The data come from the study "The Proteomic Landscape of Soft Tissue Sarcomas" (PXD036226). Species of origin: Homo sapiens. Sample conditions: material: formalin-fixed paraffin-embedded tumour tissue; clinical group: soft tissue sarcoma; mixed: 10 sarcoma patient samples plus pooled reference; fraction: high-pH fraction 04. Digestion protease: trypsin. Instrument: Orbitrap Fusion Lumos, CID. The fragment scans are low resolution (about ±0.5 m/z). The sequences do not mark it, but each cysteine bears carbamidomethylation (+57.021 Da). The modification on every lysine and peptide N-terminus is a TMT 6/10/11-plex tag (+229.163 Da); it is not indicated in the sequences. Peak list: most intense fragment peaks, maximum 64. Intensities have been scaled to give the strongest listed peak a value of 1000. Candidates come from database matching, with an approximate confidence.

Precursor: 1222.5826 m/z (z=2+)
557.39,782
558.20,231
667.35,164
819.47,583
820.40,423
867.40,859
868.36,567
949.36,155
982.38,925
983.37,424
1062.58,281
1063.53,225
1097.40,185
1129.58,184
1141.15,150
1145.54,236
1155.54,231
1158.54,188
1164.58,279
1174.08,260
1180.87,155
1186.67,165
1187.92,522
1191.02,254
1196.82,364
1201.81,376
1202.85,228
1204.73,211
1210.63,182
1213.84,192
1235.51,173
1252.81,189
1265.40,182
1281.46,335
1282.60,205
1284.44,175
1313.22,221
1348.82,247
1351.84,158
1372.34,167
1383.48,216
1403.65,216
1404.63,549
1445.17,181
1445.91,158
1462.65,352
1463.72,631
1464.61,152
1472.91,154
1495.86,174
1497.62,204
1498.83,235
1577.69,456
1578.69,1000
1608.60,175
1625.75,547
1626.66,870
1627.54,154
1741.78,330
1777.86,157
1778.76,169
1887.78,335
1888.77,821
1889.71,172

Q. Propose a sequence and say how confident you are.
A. VIDFDENTALDDAEEESFR (secure)

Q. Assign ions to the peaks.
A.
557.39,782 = b3
558.20,231 = b3 isotope
667.35,164 = y5
819.47,583 = b5
820.40,423 = n/a
867.40,859 = y7
868.36,567 = y7 isotope
949.36,155 = n/a
982.38,925 = y8
983.37,424 = y8 isotope
1062.58,281 = b7
1063.53,225 = b7 isotope
1097.40,185 = y9
1129.58,184 = n/a
1141.15,150 = n/a
1145.54,236 = b8-H2O
1155.54,231 = n/a
1158.54,188 = n/a
1164.58,279 = n/a
1174.08,260 = n/a
1180.87,155 = n/a
1186.67,165 = n/a
1187.92,522 = n/a
1191.02,254 = n/a
1196.82,364 = n/a
1201.81,376 = n/a
1202.85,228 = n/a
1204.73,211 = n/a
1210.63,182 = y10
1213.84,192 = precursor-H2O²⁺
1235.51,173 = n/a
1252.81,189 = n/a
1265.40,182 = n/a
1281.46,335 = y11
1282.60,205 = y11 isotope
1284.44,175 = n/a
1313.22,221 = n/a
1348.82,247 = n/a
1351.84,158 = n/a
1372.34,167 = n/a
1383.48,216 = n/a
1403.65,216 = n/a
1404.63,549 = n/a
1445.17,181 = n/a
1445.91,158 = n/a
1462.65,352 = b11
1463.72,631 = n/a
1464.61,152 = n/a
1472.91,154 = n/a
1495.86,174 = n/a
1497.62,204 = n/a
1498.83,235 = n/a
1577.69,456 = b12
1578.69,1000 = n/a
1608.60,175 = y14-NH3
1625.75,547 = y14
1626.66,870 = n/a
1627.54,154 = n/a
1741.78,330 = n/a
1777.86,157 = b14
1778.76,169 = b14 isotope
1887.78,335 = y16
1888.77,821 = b15-H2O
1889.71,172 = b15-H2O isotope

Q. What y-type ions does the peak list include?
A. y5, y7, y8, y9, y10, y11, y14 and y16.